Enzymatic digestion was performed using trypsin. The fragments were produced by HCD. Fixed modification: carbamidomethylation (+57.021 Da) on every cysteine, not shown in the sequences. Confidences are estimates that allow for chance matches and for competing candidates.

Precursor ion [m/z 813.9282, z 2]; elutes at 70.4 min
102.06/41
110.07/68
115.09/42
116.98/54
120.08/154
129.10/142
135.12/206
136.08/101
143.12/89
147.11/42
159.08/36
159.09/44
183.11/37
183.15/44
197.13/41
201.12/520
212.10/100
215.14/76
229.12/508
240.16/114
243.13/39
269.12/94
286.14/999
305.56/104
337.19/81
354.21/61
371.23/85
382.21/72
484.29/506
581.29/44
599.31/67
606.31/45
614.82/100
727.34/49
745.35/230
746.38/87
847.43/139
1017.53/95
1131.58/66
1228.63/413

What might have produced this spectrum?
DIGLPNGLTFDPFSK(+6) (prob. 99%)

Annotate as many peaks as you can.
immonium F 120.08
y1-H2O 135.12
internal-LT-H2O 197.13
a2 201.12
internal-PN 212.10
internal-LT 215.14
b2 229.12
y2 240.16
internal-PNG 269.12
b3 286.14
internal-GLPN 382.21
y4 484.29
y5 599.31
y11-NH3 2+ 606.31
y11 2+ 614.82
y6 746.38
y7 847.43
y9 1017.53
y10 1131.58
y11 1228.63

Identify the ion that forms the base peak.
The ion b3 gives the peak at m/z 286.14; it corresponds to the first 3 residues (DIG), charge 1+.

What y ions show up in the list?
y2, y4, y5, y6, y7, y9, y10 and y11.

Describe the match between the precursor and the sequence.
The deviation from the calculated m/z of 813.9271 is +1.3 ppm.

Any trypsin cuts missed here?
No missed cleavages.